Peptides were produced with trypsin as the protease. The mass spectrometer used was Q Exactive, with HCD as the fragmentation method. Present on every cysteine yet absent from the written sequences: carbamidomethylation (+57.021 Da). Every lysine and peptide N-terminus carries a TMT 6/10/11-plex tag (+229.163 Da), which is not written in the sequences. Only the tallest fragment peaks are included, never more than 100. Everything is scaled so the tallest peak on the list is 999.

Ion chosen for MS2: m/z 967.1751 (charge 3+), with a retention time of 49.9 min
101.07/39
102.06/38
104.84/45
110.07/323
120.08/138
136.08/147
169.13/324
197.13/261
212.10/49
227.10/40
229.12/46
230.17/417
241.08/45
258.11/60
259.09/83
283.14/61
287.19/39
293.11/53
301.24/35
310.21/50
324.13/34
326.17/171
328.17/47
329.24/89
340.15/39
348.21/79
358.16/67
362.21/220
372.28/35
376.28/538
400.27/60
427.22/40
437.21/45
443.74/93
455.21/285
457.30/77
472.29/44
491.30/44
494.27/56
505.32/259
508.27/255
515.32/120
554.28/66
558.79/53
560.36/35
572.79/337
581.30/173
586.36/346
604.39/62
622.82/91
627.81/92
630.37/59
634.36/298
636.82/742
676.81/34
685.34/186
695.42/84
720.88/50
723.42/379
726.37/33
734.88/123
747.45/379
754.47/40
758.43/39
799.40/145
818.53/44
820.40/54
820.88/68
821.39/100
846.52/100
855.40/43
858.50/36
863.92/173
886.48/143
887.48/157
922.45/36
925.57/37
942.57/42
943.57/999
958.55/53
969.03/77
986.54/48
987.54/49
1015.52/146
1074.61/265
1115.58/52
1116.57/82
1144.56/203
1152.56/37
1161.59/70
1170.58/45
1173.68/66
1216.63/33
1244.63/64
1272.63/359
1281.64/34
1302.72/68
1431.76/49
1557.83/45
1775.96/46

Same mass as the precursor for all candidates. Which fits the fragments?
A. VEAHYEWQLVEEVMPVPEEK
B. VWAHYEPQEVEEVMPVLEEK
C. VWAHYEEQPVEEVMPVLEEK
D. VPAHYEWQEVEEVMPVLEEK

C fits best.

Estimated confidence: 99%
Assigned peaks: y1 (376.28); y2 (505.32); y3 (634.36); y4 (747.45); y5 (846.52); y6 (943.57); y6²⁺ (472.29); y7 (1074.61); y8 (1173.68); y9 (1302.72); y10 (1431.76); b1 (329.24); b2 (515.32); b3 (586.36); b4 (723.42); b4²⁺ (362.21); b5 (886.48); b5²⁺ (443.74); b6 (1015.52); b6²⁺ (508.27); b7 (1144.56); b7²⁺ (572.79); b8 (1272.63); b8²⁺ (636.82); b9²⁺ (685.34); b10²⁺ (734.88); b11²⁺ (799.40); b12²⁺ (863.92); y6-H2O (925.57); b8-H2O²⁺ (627.81); b10-NH3²⁺ (726.37); b12-NH3²⁺ (855.40); a1 (301.24); a4 (695.42); a7 (1116.57); a8 (1244.63); PV-CO internal (169.13); PV internal (197.13); VE internal (229.12); EE-H2O internal (241.08); EQ internal (258.11); EE internal (259.09); YE internal (293.11); PVL internal (310.21); PVE internal (326.17); VMP internal (328.17); VEE-H2O internal (340.15); VEE internal (358.16); PVEE internal (455.21); PVEEV internal (554.28); Q immonium (101.07); E immonium (102.06); H immonium (110.07); Y immonium (136.08); intact tag (230.17); b5 M+1 (887.48)